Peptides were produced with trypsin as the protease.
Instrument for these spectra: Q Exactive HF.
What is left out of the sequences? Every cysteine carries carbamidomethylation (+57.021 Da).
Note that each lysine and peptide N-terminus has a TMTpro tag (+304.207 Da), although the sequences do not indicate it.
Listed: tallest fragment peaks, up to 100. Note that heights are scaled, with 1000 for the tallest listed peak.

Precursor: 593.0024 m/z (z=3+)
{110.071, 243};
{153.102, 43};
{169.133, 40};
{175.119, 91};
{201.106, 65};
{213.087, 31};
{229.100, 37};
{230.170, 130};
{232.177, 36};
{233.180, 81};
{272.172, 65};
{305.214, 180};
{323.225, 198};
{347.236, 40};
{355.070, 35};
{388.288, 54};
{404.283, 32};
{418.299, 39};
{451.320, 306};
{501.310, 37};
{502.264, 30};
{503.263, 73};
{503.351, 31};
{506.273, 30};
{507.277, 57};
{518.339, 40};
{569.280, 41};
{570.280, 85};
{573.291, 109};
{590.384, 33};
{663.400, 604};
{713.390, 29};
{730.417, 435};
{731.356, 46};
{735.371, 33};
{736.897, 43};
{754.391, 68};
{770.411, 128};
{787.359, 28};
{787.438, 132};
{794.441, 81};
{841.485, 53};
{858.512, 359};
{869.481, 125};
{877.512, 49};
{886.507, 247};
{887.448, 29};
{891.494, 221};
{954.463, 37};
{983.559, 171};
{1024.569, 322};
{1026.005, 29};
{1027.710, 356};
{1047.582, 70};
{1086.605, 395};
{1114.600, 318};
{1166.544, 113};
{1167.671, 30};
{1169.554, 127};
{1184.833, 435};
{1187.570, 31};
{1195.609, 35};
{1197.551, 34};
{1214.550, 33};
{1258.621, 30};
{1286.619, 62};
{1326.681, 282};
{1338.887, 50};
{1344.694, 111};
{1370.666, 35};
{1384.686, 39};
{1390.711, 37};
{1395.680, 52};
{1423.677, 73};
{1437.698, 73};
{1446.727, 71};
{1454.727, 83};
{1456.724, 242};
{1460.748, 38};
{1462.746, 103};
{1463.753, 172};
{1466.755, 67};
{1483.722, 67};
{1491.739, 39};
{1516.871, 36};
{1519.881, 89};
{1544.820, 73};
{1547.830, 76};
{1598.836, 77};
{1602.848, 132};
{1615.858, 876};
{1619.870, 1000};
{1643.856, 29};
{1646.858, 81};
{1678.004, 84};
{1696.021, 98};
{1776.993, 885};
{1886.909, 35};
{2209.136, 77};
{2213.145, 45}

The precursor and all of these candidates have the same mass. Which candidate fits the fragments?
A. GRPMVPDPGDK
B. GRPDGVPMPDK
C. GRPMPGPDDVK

It is B, GRPDGVPMPDK.

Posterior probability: 99%
Peak identities: {"451.320": "y1", "663.400": "y3", "794.441": "y4", "891.494": "y5", "1047.582": "y7", "518.339": "b2", "730.417": "b4", "787.438": "b5", "886.507": "b6", "983.559": "b7", "1114.600": "b8", "1326.681": "b10", "573.291": "y8-NH3^2", "501.310": "b2-NH3", "713.390": "b4-NH3", "770.411": "b5-NH3", "869.481": "b6-NH3", "858.512": "a6", "1086.605": "a8", "1776.993": "parent", "305.214": "tag ion"}